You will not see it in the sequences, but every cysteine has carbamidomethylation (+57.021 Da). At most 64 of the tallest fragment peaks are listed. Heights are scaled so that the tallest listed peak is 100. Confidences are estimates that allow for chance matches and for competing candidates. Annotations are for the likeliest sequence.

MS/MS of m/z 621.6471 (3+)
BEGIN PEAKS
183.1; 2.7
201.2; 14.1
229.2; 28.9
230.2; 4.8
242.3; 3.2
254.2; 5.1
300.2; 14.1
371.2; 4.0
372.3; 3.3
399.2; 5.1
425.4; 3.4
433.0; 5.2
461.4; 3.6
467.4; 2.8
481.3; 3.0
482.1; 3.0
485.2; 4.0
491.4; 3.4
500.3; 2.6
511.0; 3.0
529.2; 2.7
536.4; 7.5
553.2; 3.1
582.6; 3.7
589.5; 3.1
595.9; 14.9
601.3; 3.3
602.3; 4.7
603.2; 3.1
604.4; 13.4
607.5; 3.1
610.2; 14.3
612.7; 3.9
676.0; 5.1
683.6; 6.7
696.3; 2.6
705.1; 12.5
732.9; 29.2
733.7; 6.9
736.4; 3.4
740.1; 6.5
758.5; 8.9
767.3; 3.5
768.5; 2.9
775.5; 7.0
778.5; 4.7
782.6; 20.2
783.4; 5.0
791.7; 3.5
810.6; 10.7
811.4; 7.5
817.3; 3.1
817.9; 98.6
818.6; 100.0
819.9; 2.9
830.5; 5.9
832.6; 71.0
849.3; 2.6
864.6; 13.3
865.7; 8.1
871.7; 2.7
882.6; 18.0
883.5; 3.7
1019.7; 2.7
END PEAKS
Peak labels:
y2 +TK[Label:13C(6)] 254.2
y6 736.4
y7 +I 849.3
y11^2 610.2
y12^2 +M 676.0
y13^2 +N 732.9
y14^2 +V 782.6
y15^2 +A 817.9
y16^2 +E 882.6
b2 +VE 229.2
b3 +A 300.2
b4 +V 399.2
a2 201.2
Candidate peptides:
* VEAVNMAEGIIHDTETK[Label:13C(6)]: high
Molecular formula: C72[13C]6H129N21O29S | Mass error: +0.4 ppm | Explained intensity: 38% | Bond coverage: 9 of 16 | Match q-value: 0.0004 | Protein: Stress-70 protein, mitochondrial (Hspa9, P38647) | Location: 579-595 | Precursor neutral mass: 1861.919 Da | Residues whose order the peaks leave open: A7-I10, H12-E15, T16-K17

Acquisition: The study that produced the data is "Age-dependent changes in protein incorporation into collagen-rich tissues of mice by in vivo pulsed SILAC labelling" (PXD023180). Species of origin: Mus musculus. Bone/cartilage: DTT/IAA, 4 M GuHCl, trypsin; plasma and cryomilled skin: urea/SDS extraction, methanol/chloroform precipitation, trypsin; C18 SPE. Nano-LC (50 cm EASY-Spray, 60 min gradient) on Orbitrap Fusion Lumos or Q Exactive HF. Sample conditions: treatment: pulsed SILAC heavy lysine diet. enzyme=trypsin. Fragmentation used: CID. Low-resolution MS/MS; allow 0.5 m/z on fragment masses.